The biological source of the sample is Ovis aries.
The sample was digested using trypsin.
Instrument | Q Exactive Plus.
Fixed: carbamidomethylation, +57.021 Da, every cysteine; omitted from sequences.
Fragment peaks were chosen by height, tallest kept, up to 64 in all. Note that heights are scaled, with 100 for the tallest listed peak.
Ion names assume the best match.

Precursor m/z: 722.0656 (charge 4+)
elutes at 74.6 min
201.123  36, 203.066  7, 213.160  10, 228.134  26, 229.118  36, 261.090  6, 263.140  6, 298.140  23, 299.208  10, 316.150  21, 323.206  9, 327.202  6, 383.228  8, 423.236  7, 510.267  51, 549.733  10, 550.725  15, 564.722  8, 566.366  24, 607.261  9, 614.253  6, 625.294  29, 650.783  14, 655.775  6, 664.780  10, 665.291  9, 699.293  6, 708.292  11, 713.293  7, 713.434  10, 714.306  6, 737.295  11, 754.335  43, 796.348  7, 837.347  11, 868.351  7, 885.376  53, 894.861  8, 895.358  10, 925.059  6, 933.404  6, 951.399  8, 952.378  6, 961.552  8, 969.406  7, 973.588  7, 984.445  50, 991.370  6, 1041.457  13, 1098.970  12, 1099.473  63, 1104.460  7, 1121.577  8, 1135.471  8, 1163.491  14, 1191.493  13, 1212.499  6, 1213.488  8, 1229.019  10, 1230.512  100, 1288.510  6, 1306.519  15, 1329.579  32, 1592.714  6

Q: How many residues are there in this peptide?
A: Residue count: 24.

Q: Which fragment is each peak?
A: 423.236 = y(3) | 510.267 = y(4) | 625.294 = y(5) | 754.335 = y(6) | 885.376 = y(7) | 984.445 = y(8) | 1099.473 = y(9) | 1230.512 = y(10) | 1329.579 = y(11) | 665.291 = y(11)^2 | 1041.457 = y(17)^2 | 1098.970 = y(18)^2 | 1163.491 = y(19)^2 | 1229.019 = y(20)^2 | 229.118 = b(2) | 316.150 = b(3) | 951.399 = b(16)^2 | 868.351 = y(7)-17 | 1212.499 = y(10)-18 | 1213.488 = y(10)-17 | 298.140 = b(3)-18 | 201.123 = a(2) | 203.066 = int. DS | 261.090 = int. ME

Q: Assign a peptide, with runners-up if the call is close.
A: IDSLMEN[+0.9840]DREQSHVMDVMEDSFTR
Confidence: 95%

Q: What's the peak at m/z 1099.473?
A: The ion y(9) gives the peak at m/z 1099.473; it corresponds to the last 9 residues (DVMEDSFTR), charge 1+.